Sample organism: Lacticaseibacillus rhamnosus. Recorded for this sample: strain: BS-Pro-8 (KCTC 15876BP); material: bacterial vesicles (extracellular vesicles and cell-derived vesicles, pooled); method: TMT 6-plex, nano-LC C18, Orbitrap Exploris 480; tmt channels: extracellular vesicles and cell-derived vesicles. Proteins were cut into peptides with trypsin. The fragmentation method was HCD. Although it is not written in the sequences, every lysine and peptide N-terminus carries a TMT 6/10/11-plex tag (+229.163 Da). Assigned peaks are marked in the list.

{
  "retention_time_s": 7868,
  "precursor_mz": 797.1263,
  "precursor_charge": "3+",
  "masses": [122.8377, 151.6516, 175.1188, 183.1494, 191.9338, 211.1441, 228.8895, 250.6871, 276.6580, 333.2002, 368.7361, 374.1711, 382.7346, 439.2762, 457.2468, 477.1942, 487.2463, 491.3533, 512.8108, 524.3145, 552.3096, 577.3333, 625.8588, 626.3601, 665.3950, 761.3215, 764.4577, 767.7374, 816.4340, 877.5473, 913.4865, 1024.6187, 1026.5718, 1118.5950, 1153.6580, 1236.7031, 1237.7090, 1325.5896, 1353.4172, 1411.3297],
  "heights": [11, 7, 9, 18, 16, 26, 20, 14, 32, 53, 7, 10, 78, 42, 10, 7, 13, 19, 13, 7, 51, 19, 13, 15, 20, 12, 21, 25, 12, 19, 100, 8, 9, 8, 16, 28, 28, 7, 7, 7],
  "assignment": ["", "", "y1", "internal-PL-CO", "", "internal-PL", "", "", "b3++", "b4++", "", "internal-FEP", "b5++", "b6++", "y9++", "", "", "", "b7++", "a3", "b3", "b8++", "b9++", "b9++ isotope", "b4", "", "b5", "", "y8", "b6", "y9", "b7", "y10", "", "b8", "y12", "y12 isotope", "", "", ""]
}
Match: ANHIVLFEPLIPANTGNIAR
Certainty: 99%
Calculated monoisotopic mass: 2388.3481 Da
Matched intensity: 78%
Protein match: Putative tRNA (cytidine(34)-2'-O)-methyltransferase (trmL, A0A0J6TMU9)
Taxon: Lacticaseibacillus rhamnosus
Precursor neutral mass: 2388.357 Da